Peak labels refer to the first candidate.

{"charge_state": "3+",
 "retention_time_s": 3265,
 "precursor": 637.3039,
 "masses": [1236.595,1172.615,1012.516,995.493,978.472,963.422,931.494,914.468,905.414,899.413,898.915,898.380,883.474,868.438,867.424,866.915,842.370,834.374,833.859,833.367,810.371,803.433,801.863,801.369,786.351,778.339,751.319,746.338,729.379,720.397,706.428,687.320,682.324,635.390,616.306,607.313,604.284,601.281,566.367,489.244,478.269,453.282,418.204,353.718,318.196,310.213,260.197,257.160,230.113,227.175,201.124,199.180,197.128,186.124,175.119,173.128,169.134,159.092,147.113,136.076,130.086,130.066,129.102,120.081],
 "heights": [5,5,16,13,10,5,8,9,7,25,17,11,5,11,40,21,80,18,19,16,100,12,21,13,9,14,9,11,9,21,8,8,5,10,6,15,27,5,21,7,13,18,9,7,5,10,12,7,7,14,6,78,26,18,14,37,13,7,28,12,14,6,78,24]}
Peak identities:
175.119	y1 +R
418.204	y3 +NE
604.284	y4 +W
751.319	y5 +M(ox)
898.380	y6 +F
778.339	y11++
842.370	y12++ +Q
898.915	y13++ +I
227.175	b2 +LI
883.474	b7
1012.516	b8 +E
687.320	y5-CH4SO
746.338	y11-CH4SO++
810.371	y12-CH4SO++
833.367	y12-H2O++
833.859	y12-NH3++
866.915	y13-CH4SO++
995.493	b8-NH3
199.180	a2
120.081	F immonium
159.092	W immonium
867.424	y13-CH4SO++ 13C
899.413	y13++ 13C
Interpretation: LIQERGWEFM(ox)WNER, 99%
Modifications: oxidation on M10
Formula: C86H124N24O24S
Explained intensity: 51%
Backbone bonds with an ion: 9 of 13
Observed mass: 1908.890 Da

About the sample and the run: The study's record names Homo sapiens and Mus musculus. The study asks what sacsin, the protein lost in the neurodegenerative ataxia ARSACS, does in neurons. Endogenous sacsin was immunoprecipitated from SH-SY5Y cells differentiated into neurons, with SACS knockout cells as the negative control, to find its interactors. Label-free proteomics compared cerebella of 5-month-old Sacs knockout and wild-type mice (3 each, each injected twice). The sample: strain: C57BL/6; material: cerebellum; genotype: Sacs knockout; extract: whole tissue lysate (8 M urea); method: Orbitrap Exploris 480. The digesting enzyme was trypsin. MS/MS fragmentation: HCD.